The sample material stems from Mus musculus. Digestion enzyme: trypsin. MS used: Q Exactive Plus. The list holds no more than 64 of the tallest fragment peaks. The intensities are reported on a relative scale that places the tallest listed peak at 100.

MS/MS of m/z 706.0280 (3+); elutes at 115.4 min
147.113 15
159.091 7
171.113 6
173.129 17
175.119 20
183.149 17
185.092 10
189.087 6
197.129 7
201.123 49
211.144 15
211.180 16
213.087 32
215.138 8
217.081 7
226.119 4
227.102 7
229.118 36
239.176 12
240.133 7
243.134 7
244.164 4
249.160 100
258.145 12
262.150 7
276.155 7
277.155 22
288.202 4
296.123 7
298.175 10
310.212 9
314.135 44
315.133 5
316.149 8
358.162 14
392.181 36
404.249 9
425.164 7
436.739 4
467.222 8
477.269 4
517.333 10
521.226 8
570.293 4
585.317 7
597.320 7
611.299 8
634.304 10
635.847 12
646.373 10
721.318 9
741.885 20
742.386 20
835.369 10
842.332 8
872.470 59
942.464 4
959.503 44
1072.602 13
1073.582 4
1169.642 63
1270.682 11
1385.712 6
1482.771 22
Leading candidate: YIDLEPDTPLSPEELKEK (confidence 99%)
Mods: none
Precursor error: -0.1 ppm
Explained intensity: 81%
Backbone bonds with an ion: 13 of 17
From protein: Pleckstrin homology domain-containing family A member 6 (Plekha6, Q7TQG1)
Position in protein: 1055-1072
Protein's organism: Mus musculus
Precursor neutral mass: 2115.062 Da
Peak annotations: {"a(2)": 249.16, "y(10)": 1169.64, "y(7)": 872.47, "internal-LS": 201.12, "internal-PDT": 314.14, "y(8)": 959.50, "b(3)": 392.18, "internal-ID": 229.12, "internal-PD": 213.09, "b(2)": 277.16, "y(13)": 1482.77, "y(13)^2 isotope": 742.39, "y(13)^2": 741.89, "internal-LS-CO": 173.13, "internal-PL-CO": 183.15, "y(1)": 147.11, "internal-PL": 211.14, "internal-DLE": 358.16, "y(2)-H2O": 258.15, "y(11)^2": 635.85, "y(11)": 1270.68, "internal-SP": 185.09, "b(5)": 634.30, "y(4)": 517.33, "y(5)": 646.37, "internal-PLS": 298.18, "y(3)": 404.25, "internal-PDTPLS": 611.30, "internal-LE-CO": 215.14, "y(10)^2": 585.32, "internal-DT": 217.08, "internal-EP": 227.10, "internal-PEELK": 597.32, "internal-PDT-H2O": 296.12, "internal-LE": 243.13, "y(2)": 276.16, "internal-DT-CO": 189.09, "y(12)": 1385.71, "y(7)^2": 436.74}